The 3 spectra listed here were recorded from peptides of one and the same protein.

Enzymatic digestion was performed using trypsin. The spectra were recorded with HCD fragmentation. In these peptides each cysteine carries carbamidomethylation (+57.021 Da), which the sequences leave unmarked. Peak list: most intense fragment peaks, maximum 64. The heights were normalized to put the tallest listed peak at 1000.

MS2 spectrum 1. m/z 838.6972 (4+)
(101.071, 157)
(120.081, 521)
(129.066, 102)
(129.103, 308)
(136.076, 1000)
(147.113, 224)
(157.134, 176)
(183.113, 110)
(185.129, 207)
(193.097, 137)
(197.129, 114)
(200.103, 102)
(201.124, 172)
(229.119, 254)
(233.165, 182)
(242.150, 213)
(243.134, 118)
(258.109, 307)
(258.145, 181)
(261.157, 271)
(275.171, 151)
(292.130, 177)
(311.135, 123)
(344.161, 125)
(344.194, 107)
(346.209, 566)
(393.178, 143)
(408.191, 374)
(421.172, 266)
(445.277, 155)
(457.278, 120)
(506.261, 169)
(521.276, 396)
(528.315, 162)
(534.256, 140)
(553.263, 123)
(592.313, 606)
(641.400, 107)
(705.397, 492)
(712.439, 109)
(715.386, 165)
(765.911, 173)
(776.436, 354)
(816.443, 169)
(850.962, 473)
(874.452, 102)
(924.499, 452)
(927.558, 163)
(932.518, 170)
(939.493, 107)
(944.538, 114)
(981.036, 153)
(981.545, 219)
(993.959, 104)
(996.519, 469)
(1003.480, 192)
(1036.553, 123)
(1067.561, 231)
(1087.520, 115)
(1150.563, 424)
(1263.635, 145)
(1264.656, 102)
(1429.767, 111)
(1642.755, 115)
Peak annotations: imm. Q (101.071); imm. F (120.081); y1-H2O (129.103); y1 (147.113); int(AQ) (200.103); a2 (201.124); b2 (229.119); int(FL-CO) (233.165); int(LQ) (242.150); int(LE) (243.134); y2-NH3 (258.145); int(FL) (261.157); y2 (275.171); y3 (346.209); y4 (445.277); y10-NH3^2 (592.313); y12^2 (715.386); y13^2 (765.911); y7 (816.443); y15^2 (850.962); b8 (874.452); y16^2 (924.499); y8 (944.538); y17^2 (981.036); y17^2+i (981.545); y18-NH3^2 (1036.553); b19-H2O^2 (1067.561); b10 (1150.563); b11 (1263.635); y12 (1429.767)
Suggested sequence: LDTSSEKLEFLQLFGLTTQQQKEELVAQK
Certainty: high, 99%

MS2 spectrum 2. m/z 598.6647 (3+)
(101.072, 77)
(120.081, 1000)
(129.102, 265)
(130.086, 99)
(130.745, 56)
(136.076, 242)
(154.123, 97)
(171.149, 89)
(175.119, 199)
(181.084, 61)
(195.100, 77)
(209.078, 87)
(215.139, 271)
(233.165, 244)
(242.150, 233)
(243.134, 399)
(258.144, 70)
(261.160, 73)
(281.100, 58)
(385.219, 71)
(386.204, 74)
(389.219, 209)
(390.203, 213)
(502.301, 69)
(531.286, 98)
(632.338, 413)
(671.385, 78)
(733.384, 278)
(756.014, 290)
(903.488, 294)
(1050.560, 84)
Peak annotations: imm. Q (101.072); imm. F (120.081); y1-H2O (129.102); y1-NH3 (130.086); a2 (215.139); int(FL-CO) (233.165); int(LQ) (242.150); b2 (243.134); y2-NH3 (258.144); int(FL) (261.160); y3-H2O (385.219); y3-NH3 (386.204); int(FLQ) (389.219); b3 (390.203); int(FLQL) (502.301); y4 (531.286); y5 (632.338); y6 (733.384); y8 (903.488); y9 (1050.560)
Suggested sequence: LEFLQLFGLTTQQQK
Certainty: high, 99%

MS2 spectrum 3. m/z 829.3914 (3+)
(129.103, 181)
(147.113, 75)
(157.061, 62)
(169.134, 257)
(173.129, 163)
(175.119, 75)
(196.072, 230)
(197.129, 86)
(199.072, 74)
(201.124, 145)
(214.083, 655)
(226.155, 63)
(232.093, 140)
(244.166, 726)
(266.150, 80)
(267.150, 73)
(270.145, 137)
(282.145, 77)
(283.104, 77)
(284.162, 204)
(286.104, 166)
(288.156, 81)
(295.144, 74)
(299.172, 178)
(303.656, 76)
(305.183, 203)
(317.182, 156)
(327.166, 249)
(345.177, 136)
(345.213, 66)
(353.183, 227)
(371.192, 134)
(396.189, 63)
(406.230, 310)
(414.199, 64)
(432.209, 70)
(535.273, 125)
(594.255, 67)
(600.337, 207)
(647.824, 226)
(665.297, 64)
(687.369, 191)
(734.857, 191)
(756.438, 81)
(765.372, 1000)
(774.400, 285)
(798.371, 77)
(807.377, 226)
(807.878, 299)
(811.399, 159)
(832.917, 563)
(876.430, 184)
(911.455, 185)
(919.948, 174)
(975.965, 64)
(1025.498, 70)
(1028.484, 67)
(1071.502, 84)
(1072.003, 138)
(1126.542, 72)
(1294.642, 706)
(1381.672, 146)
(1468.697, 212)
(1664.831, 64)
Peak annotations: y1-H2O (129.103); y1 (147.113); int(PV-CO) (169.134); int(SL-CO) (173.129); int(PV) (197.129); int(SL) (201.124); b3-H2O (214.083); y2-H2O (226.155); b3 (232.093); y2 (244.166); int(SPV-H2O) (266.150); int(PAT) (270.145); int(SPV) (284.162); int(SSL) (288.156); a4 (317.182); b4-H2O (327.166); b4 (345.177); y3 (345.213); int(SSPV) (371.192); b5-H2O (414.199); b5 (432.209); y6 (600.337); y13^2 (647.824); y7 (687.369); y15^2 (734.857); y8 (774.400); y17^2 (832.917); y18^2 (876.430); y9 (911.455); y19^2 (919.948); y20-NH3^2 (975.965); y10 (1025.498); y11 (1126.542); y13 (1294.642); y14 (1381.672); y15 (1468.697); y17 (1664.831)
Suggested sequence: GSSLSSESSPVSSPATNHSSPASTPK
Certainty: high, 99%

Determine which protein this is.
Genetic suppressor element 1 (GSE1, Q14687, Homo sapiens).

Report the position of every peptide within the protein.
GSSLSSESSPVSSPATNHSSPASTPK (76-101), LDTSSEKLEFLQLFGLTTQQQKEELVAQK (786-814), LEFLQLFGLTTQQQK (793-807).

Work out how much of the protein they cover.
Coverage: 55 of 1217 residues, 5%.